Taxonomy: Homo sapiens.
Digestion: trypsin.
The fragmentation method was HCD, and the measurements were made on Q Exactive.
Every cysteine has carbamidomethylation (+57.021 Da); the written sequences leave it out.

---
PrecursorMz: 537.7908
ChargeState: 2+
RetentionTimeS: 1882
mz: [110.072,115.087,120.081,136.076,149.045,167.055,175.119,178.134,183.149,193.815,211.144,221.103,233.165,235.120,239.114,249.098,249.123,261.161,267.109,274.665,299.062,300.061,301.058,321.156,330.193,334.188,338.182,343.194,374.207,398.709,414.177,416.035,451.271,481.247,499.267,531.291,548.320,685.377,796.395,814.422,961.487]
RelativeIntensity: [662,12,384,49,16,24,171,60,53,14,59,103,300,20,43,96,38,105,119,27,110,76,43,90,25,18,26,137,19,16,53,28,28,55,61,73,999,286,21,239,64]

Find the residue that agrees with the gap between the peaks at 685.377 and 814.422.
A residue mass of 129.043, that of glutamate (E), matches the observed gap of 129.045.

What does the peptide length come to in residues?
It has 8 residues.

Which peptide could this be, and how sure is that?
LFEHPLYR
Est. probability: 99%
Alternatives: none in contention

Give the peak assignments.
y4+ (548.320), imm(H) (110.072), imm(F) (120.081), a2+ (233.165), y5+ (685.377), y6+ (814.422), y1+ (175.119), y5++ (343.194), internal-EH (267.109), b2+ (261.161), internal-EH-H2O (249.098), y2-NH3+ (321.156), y4-NH3+ (531.291), y7+ (961.487), internal-PL (211.144), y7++ (481.247), internal-PL-CO (183.149), internal-FEH (414.177), imm(Y) (136.076), internal-EH-CO (239.114), y3+ (451.271), y4++ (274.665), y2+ (338.182), internal-HP (235.120), internal-PLY (374.207), y6-H2O++ (398.709)

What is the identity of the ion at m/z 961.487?
Peak at m/z 961.487, assigned y7+: the last 7 residues (FEHPLYR), charge 1+.

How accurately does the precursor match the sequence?
The error is +1.1 ppm relative to the theoretical m/z of 537.7902.